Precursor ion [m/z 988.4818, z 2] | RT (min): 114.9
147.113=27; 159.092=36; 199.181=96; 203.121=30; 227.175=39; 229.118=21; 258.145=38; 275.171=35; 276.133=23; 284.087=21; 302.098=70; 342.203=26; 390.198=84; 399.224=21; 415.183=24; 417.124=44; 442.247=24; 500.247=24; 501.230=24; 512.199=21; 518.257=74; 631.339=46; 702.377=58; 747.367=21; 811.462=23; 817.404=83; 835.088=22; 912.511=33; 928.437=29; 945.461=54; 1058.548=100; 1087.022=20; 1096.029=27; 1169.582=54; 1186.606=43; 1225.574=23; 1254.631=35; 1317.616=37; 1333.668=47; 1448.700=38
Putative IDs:
#1 LLDGEDFQLQDALQDQK 99%
Mods: none
Formula: C85H134N22O32
Theoretical neutral mass: 1974.9535 Da
Bonds covered: 15 of 16
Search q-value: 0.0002
Protein: Keratin 18a, tandem duplicate 1 (LOC115585319, A0A671U6B7)
Taxon: Sparus aurata
Residues whose order the peaks leave open: none
Labelled peaks:
  147.113 y1
  199.181 a2
  227.175 b2
  229.118 internal LD
  258.145 y2-17
  275.171 y2
  276.133 internal FQ
  284.087 internal DGE-18
  302.098 internal DGE
  342.203 b3
  390.198 y3
  399.224 b4
  415.183 internal LDGE
  417.124 internal DGED
  500.247 y4-18
  501.230 y4-17
  518.257 y4
  631.339 y5
  702.377 y6
  817.404 y7
  928.437 y8-17
  945.461 y8
  1058.548 y9
  1169.582 y10-17
  1186.606 y10
  1333.668 y11
  1448.700 y12

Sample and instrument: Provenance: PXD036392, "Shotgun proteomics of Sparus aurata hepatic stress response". Source organism: Sparus aurata. Liver proteins extracted in urea/thiourea/CHAPS, cleaned up, SP3 digestion with Trypsin/LysC; 500 ng peptides on nanoLC (50 cm C18 EASY-Spray) coupled to Q Exactive, positive-mode DDA top-10 HCD, label-free. Proteolysis was carried out with trypsin. For these measurements the instrument was Q Exactive.